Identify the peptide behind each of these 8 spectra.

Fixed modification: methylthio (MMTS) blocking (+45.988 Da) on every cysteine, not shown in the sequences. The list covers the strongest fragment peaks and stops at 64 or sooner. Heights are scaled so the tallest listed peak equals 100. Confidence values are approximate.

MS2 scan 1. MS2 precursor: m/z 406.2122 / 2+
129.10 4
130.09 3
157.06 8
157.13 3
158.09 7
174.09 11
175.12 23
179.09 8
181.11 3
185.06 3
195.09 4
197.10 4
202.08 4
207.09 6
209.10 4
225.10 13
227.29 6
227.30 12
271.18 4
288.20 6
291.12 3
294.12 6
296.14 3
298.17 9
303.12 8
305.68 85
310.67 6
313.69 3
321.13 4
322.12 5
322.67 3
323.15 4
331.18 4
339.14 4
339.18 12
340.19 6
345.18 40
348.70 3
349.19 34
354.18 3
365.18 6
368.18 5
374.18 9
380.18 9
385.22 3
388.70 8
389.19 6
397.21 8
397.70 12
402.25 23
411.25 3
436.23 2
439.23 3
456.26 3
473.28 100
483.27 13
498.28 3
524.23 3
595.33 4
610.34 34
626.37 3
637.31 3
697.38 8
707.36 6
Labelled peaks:
y1	175.12
y2	288.20
y3	402.25
y4	473.28
y5	610.34
y5²⁺	305.68
y6	697.38
y6²⁺	349.19
b2	202.08
b3	339.14
b5	524.23
y1-NH3	158.09
y2-NH3	271.18
y3-NH3	385.22
y4-NH3	456.26
y6-H2O²⁺	340.19
b2-NH3	185.06
b3-H2O	321.13
b3-NH3	322.12
a2	174.09
parent-H2O²⁺	397.21
parent-NH3²⁺	397.70
internal HA-CO	181.11
internal SH-CO	197.10
internal SH-H2O	207.09
internal HA	209.10
internal SH	225.10
internal SHA	296.14
internal HAN	323.15
internal HANI	436.23
Best match: NSHANIR (prob. 99%)
Mods: none | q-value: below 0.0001

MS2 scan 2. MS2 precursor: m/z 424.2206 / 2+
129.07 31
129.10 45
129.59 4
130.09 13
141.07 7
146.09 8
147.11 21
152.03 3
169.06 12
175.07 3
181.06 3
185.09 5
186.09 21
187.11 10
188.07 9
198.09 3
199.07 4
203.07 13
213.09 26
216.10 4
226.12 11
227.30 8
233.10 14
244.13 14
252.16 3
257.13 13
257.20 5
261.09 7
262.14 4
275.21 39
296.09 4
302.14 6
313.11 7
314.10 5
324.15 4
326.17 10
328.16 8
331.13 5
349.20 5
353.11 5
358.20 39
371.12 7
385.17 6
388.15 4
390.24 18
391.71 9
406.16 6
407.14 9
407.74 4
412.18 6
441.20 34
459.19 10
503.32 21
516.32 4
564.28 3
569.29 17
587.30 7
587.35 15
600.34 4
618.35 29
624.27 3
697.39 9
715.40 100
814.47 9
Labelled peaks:
y1	147.11
y5	516.32
y6	587.35
b2	261.09
y1-H2O	129.10
y1-NH3	130.09
a2	233.10
Best match: MEAANALK (prob. 85%) / something unlisted (prob. 15%)
Mods: none | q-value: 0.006

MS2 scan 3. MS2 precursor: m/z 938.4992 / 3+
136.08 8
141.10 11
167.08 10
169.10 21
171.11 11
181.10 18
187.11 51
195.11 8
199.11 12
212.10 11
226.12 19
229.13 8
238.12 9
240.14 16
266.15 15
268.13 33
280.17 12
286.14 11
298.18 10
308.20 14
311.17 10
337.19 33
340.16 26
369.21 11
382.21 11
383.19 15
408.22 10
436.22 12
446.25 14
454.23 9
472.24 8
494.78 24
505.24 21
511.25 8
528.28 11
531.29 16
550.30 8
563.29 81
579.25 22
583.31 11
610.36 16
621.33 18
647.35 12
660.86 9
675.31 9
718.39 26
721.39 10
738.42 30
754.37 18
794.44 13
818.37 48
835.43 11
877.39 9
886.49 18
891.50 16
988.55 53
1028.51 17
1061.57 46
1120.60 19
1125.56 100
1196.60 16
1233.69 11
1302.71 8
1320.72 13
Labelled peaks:
y4	505.24
y7	818.37
y9	1028.51
y10	1125.56
y10²⁺	563.29
y11	1196.60
b2	171.11
b6	528.28
b8	738.42
b12	1120.60
b13	1233.69
b14	1320.72
y7-CH4SO	754.37
y10-CH4SO	1061.57
y10-CH4SO²⁺	531.29
b6-NH3	511.25
b8-NH3	721.39
b11-NH3	988.55
b14-H2O	1302.71
internal APP	266.15
internal ISP-H2O	280.17
internal VAD	286.14
internal ISP	298.18
internal PIP	308.20
internal PTVA	369.21
internal PVAD	383.19
internal PVADIS	583.31
internal PPIPSE	621.33
Best match: IGAATNPIPVADISPTVAPPIPSEPM[Oxidation]NK (prob. 90%)
Mods: oxidation on M26 | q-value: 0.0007

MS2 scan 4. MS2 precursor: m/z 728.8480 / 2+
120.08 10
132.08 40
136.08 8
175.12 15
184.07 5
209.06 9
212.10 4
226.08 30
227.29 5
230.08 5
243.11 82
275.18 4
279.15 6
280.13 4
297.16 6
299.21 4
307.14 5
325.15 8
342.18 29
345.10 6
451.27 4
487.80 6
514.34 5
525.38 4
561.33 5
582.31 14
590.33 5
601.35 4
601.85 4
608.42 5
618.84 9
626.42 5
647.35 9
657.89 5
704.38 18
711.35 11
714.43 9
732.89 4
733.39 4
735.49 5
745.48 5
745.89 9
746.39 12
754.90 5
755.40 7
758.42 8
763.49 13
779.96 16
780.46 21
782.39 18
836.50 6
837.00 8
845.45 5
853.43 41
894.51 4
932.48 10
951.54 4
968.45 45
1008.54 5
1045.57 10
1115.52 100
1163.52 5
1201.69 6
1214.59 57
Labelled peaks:
y1	175.12
y3	451.27
y4	582.31
y5	711.35
y6	782.39
y7	853.43
y8	968.45
y9	1115.52
y10	1214.59
b2	243.11
b3	342.18
b2-NH3	226.08
b3-NH3	325.15
imm. F	120.08
imm. Y	136.08
Best match: NQVFDAAEMYLR (prob. 99%)
Mods: none | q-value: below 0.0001

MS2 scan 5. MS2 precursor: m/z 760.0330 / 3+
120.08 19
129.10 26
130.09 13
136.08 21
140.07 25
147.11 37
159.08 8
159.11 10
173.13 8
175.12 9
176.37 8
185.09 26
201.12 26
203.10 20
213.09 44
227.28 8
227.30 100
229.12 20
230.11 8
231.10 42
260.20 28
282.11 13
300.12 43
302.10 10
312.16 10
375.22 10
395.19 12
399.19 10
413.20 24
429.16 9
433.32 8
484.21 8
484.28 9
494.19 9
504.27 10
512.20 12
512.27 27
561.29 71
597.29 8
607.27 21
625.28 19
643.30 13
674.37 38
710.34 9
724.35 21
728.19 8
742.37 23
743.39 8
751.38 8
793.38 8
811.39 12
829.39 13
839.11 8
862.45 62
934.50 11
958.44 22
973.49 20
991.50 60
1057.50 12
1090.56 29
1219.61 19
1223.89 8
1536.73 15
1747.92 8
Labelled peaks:
y1	147.11
y2	260.20
y3	375.22
y4	504.27
y5	561.29
y6	674.37
y8	862.45
y9	991.50
y10	1090.56
y11	1219.61
y14	1536.73
b2	231.10
b6	643.30
b7	742.37
b8	829.39
b9	958.44
y1-H2O	129.10
y1-NH3	130.09
y7-H2O	743.39
y9-H2O	973.49
b2-H2O	213.09
b5-H2O	512.20
b6-H2O	625.28
b7-H2O	724.35
b8-H2O	811.39
a2	203.10
internal SL-CO	173.13
internal SL	201.12
internal EV	229.12
internal PDS-H2O	282.11
internal PDS	300.12
internal GED	302.10
internal PDSL	413.20
internal PDSLV	512.27
Best match: ETPDSLVSETEVETSLGEDIK (prob. 99%)
Mods: none | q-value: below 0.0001

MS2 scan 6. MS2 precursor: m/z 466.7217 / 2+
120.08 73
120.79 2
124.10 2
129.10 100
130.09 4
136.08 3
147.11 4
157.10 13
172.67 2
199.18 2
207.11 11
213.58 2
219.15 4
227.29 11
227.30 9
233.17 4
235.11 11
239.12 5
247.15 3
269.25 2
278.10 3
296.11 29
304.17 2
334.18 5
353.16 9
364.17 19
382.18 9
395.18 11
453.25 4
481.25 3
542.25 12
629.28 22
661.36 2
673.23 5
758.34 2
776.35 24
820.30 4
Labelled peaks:
y1	147.11
y2	296.11
y3	395.18
y4	542.25
y5	629.28
y6	776.35
b2	157.10
b3	304.17
y1-NH3	130.09
y2-H2O	278.10
y6-H2O	758.34
a2	129.10
internal FS-CO	207.11
internal VF-CO	219.15
internal FS	235.11
internal VF	247.15
internal VFS	334.18
internal FSF-H2O	364.17
internal FSF	382.18
internal VFSF	481.25
imm. F	120.08
Best match: GVFSFVCK (prob. 99%)
Mods: only the fixed ones | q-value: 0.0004

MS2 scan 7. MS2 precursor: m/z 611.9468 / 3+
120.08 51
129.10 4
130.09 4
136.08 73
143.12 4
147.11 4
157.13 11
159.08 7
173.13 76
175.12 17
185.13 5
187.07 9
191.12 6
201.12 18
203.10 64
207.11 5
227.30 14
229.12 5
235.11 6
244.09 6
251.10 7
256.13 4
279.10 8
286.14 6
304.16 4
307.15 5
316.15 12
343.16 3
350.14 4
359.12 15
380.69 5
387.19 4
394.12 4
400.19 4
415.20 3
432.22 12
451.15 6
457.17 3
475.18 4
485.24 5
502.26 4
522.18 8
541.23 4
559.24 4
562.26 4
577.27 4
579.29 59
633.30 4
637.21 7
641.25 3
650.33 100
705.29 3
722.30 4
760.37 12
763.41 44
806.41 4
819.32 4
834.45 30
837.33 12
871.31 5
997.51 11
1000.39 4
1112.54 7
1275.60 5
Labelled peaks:
y1	175.12
y2	304.16
y3	432.22
y4	579.29
y5	650.33
y6	763.41
y7	834.45
y8	997.51
y9	1112.54
y10	1275.60
b2	201.12
b3	316.15
b4	387.19
b6	559.24
b7	722.30
b8	837.33
b9	1000.39
y3-NH3	415.20
y4-NH3	562.26
y5-NH3	633.30
b6-H2O	541.23
b8-H2O	819.32
a2	173.13
internal AI-CO	157.13
internal DA-CO	159.08
internal AI	185.13
internal DA	187.07
internal YA-CO	207.11
internal ID	229.12
internal YA	235.11
internal DAG	244.09
internal DY-CO	251.10
internal DY	279.10
internal DYA	350.14
internal DAGD	359.12
internal DYD	394.12
internal GDYD	451.15
imm. F	120.08
imm. Y	136.08
Best match: SIDAGDYDYAIAFQER (prob. 99%)
Mods: none | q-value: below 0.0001

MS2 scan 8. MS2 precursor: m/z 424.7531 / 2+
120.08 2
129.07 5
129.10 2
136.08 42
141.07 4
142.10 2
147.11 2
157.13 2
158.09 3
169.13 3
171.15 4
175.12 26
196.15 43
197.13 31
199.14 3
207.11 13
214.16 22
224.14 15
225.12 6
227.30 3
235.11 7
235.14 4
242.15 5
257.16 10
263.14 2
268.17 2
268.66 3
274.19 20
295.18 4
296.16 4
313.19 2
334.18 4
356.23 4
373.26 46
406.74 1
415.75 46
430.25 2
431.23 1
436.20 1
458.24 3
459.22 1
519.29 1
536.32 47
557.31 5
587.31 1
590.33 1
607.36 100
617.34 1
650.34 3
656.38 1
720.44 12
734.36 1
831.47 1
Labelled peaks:
y1	175.12
y2	274.19
y3	373.26
y4	536.32
y4²⁺	268.66
y5	607.36
y6	720.44
b2	242.15
b3	313.19
y1-NH3	158.09
y2-NH3	257.16
y3-NH3	356.23
y4-NH3	519.29
y5-NH3	590.33
b2-H2O	224.14
b2-NH3	225.12
b3-H2O	295.18
b3-NH3	296.16
b4-H2O	458.24
b4-NH3	459.22
b5-H2O	557.31
b6-H2O	656.38
a2	214.16
parent-H2O²⁺	415.75
internal VV-CO	171.15
internal VV	199.14
internal AY-CO	207.11
internal AY	235.11
internal YV-CO	235.14
internal YV	263.14
internal AYV	334.18
imm. Y	136.08
Best match: QLAYVVR (prob. 99%)
Mods: none | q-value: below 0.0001

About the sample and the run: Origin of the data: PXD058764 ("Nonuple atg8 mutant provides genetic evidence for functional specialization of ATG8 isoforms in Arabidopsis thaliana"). Taxon: Arabidopsis thaliana. Recorded for this sample: strain: Col-0; material: seedlings, 7-day-old; extract: streptavidin pull-down of biotinylated proteins, on-bead trypsin digest. The protein sample was treated with trypsin for digestion. The measurements used Orbitrap Exploris 480 as the mass spectrometer and HCD for fragmentation.